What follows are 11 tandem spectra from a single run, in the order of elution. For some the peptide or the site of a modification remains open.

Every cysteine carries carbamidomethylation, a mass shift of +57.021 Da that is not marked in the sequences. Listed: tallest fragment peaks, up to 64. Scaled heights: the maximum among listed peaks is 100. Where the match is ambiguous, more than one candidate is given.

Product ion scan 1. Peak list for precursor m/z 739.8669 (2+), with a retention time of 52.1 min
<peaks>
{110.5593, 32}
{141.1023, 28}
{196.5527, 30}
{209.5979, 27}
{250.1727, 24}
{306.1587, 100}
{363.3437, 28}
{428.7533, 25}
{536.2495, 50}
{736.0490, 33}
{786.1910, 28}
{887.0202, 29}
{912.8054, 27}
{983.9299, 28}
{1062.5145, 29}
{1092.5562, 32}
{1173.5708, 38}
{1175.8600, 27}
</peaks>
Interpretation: ASLEGTLRDTEMR
Estimated confidence: 0.60
Peak assignments: 306.1587 y2 | 536.2495 y4 | 1173.5708 b11

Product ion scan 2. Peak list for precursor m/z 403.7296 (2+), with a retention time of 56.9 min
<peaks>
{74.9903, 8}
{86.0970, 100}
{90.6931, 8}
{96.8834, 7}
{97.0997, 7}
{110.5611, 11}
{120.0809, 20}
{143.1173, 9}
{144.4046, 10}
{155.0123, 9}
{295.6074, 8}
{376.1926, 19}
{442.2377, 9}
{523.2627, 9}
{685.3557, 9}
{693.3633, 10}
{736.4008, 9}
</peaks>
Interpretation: IGLFNSR
Estimated confidence: 0.95
Elemental formula: C36H59N11O10 | Organism: Sparus aurata | Residues the ladder does not order: G2-L3, N5-R7
Peak assignments: 376.1926 y3 | 523.2627 y4 | 693.3633 y6 | 143.1173 a2 | 86.0970 imm. L/I | 120.0809 imm. F

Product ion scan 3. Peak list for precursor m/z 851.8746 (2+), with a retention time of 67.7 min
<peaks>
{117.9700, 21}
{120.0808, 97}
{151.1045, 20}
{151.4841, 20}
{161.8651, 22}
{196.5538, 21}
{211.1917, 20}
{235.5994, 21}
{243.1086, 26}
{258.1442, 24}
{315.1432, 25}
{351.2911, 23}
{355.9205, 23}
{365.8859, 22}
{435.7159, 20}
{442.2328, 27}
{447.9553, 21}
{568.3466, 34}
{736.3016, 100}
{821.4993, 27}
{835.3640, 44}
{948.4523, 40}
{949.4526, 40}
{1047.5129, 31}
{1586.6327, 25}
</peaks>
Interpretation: SSFSSCVLVSEEDEK
Estimated confidence: 0.90
Elemental formula: C70H111N17O30S | Organism: Sparus aurata | Residues the ladder does not order: S1-C6, S10-K15
Peak assignments: 736.3016 y6 | 835.3640 y7 | 948.4523 y8 | 1047.5129 y9 | 258.1442 y2-H2O | 949.4526 b9-H2O | 120.0808 imm. F

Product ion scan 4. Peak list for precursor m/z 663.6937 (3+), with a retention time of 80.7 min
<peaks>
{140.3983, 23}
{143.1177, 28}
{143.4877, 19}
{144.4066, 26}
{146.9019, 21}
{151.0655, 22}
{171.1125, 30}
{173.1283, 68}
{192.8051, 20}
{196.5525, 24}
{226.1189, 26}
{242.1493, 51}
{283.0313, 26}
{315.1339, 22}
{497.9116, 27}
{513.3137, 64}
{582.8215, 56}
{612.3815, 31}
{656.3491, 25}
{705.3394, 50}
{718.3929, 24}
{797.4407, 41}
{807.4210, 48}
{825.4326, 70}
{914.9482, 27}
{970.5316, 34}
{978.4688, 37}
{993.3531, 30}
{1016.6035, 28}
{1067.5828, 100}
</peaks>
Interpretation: RVQPAWSPPAGTEVPQLR
Estimated confidence: 0.90
Elemental formula: C89H141N27O25 | Organism: Sparus aurata | Residues the ladder does not order: R1-S7, A10-E13, P15-R18
Peak assignments: 513.3137 y4 | 612.3815 y5 | 970.5316 y9 | 1067.5828 y10 | 582.8215 y11++ | 825.4326 b7 | 807.4210 b7-H2O | 797.4407 a7 | 226.1189 internal PAG

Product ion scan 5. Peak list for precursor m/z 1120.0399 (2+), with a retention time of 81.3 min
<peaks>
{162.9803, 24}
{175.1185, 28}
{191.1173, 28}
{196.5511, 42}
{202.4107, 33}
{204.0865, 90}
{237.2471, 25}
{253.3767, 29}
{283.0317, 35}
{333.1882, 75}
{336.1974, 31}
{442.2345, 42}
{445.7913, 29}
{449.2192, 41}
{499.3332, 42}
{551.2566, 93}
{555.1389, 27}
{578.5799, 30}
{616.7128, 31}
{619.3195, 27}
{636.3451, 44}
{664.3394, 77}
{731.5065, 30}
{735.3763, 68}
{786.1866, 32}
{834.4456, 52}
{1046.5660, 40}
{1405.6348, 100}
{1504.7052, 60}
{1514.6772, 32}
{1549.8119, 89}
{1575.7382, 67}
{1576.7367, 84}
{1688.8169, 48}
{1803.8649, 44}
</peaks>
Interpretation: LGEHNIAVNEGTEQWIDASR
Estimated confidence: 0.90
Elemental formula: C95H147N29O34 | Organism: Sparus aurata | Residues the ladder does not order: L1-N5, N9-D17, A18-S19
Peak assignments: 175.1185 y1 | 333.1882 y3 | 1405.6348 y12 | 1504.7052 y13 | 1575.7382 y14 | 1688.8169 y15 | 551.2566 b5 | 664.3394 b6 | 735.3763 b7 | 834.4456 b8 | 636.3451 a6 | 1576.7367 y14 M+1

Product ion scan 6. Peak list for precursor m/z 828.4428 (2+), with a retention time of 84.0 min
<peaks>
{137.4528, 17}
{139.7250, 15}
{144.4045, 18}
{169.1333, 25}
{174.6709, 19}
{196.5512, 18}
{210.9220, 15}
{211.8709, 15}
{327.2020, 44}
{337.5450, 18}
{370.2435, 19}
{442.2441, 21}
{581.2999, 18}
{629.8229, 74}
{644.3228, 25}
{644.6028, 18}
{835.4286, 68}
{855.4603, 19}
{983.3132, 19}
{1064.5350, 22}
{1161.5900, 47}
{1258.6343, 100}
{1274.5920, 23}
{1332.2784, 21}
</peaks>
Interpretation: VLNAPPGTAPISFSER
Estimated confidence: 0.90
Elemental formula: C74H118N20O23 | Organism: Sparus aurata | Residues the ladder does not order: V1-N3, G7-A9, P10-R16
Peak assignments: 835.4286 y7 | 1064.5350 y10 | 1161.5900 y11 | 581.2999 y11++ | 1258.6343 y12 | 629.8229 y12++ | 327.2020 b3

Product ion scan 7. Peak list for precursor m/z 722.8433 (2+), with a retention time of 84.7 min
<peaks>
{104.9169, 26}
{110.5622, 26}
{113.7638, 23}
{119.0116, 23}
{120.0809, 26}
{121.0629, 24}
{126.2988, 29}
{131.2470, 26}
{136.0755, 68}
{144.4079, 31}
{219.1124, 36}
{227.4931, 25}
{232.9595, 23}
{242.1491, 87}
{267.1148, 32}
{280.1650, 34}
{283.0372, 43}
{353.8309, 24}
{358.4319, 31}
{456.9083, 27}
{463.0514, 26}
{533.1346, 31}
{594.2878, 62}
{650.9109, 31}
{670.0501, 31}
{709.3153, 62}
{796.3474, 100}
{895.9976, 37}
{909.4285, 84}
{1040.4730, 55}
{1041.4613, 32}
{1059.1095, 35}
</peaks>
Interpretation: GALYMISDASGTMK
Estimated confidence: 0.90
Elemental formula: C61H101N15O21S2 | Organism: Sparus aurata | Residues the ladder does not order: G1-L3, A9-K14
Peak assignments: 594.2878 y6 | 709.3153 y7 | 796.3474 y8 | 909.4285 y9 | 1040.4730 y10 | 242.1491 b3 | 136.0755 imm. Y

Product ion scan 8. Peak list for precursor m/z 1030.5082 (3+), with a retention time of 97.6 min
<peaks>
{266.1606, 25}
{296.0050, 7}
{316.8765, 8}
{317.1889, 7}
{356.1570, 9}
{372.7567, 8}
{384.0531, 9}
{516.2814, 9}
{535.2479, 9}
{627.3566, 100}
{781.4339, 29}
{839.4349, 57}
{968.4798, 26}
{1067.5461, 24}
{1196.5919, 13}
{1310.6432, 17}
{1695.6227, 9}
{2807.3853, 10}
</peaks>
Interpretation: HKPFTAVPSGNLTENWNEVEPDPNQLR
Estimated confidence: 0.90
Elemental formula: C136H205N39O44 | Organism: Sparus aurata | Residues the ladder does not order: H1-K2, P3-V7, P8-W16, P21-D22, P23-R27
Peak assignments: 627.3566 y5 | 839.4349 y7 | 968.4798 y8 | 1067.5461 y9 | 1196.5919 y10 | 1310.6432 y11 | 266.1606 b2 | 781.4339 b7 | 356.1570 internal PSGN | 516.2814 internal PFTAV

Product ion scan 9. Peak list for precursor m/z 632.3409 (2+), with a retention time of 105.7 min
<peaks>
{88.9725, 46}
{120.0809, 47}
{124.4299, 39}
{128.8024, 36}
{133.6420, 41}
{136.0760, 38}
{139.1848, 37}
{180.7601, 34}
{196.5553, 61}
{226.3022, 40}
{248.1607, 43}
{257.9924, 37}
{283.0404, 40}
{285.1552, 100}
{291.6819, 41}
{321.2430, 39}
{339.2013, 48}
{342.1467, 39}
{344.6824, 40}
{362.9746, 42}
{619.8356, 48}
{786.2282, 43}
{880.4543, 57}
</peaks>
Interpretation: VNAVFGWEITK
Estimated confidence: 0.90
Elemental formula: C60H90N14O16 | Organism: Sparus aurata | Residues the ladder does not order: V1-A3, F5-I9, T10-K11
Peak assignments: 248.1607 y2 | 880.4543 y7 | 285.1552 b3 | 120.0809 imm. F

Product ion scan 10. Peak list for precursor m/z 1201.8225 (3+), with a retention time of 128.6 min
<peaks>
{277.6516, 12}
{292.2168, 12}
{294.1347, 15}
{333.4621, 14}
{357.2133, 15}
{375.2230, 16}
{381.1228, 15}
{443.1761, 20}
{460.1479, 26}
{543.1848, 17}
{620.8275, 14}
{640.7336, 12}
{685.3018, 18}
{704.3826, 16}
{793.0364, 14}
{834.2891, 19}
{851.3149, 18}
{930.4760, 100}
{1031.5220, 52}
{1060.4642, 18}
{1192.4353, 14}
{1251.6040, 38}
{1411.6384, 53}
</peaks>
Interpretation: NFDAGWCSMGASSNPCSDTFCGYTPESEIEVK
Estimated confidence: 0.60
Peak assignments: 375.2230 y3 | 704.3826 y6 | 930.4760 y8 | 1031.5220 y9 | 1251.6040 y11 | 1411.6384 y12 | 851.3149 b7 | 357.2133 y3-H2O | 834.2891 b7-NH3 | 381.1228 internal CGY | 443.1761 internal PESE | 460.1479 internal PCSD | 685.3018 internal PESEIE

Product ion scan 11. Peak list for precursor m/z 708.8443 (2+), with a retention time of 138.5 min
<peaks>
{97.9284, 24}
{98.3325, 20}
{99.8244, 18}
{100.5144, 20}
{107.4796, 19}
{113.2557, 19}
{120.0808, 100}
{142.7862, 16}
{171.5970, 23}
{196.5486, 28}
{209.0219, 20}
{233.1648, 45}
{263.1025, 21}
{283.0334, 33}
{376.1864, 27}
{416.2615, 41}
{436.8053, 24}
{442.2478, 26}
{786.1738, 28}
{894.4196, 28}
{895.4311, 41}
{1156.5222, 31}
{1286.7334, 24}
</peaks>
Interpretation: LFDFTDFDIQR
Estimated confidence: 0.90
Elemental formula: C66H93N15O20 | Organism: Sparus aurata | Residues the ladder does not order: L1-F2, T5-D8, I9-R11
Peak assignments: 416.2615 y3 | 894.4196 y7 | 1156.5222 y9 | 376.1864 b3 | 233.1648 a2 | 263.1025 internal FD | 120.0808 imm. F

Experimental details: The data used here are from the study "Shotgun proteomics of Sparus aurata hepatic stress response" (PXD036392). The sample was sourced from Sparus aurata. Label-free shotgun proteomics of gilthead seabream liver to characterise the hepatic stress response. Three separate trials (overcrowding, repeated net handling with air exposure, and hypoxia) each compared a control group with a challenged group in triplicate tanks, with two fish sampled per tank. The protease here was trypsin. Acquisition was done on Q Exactive.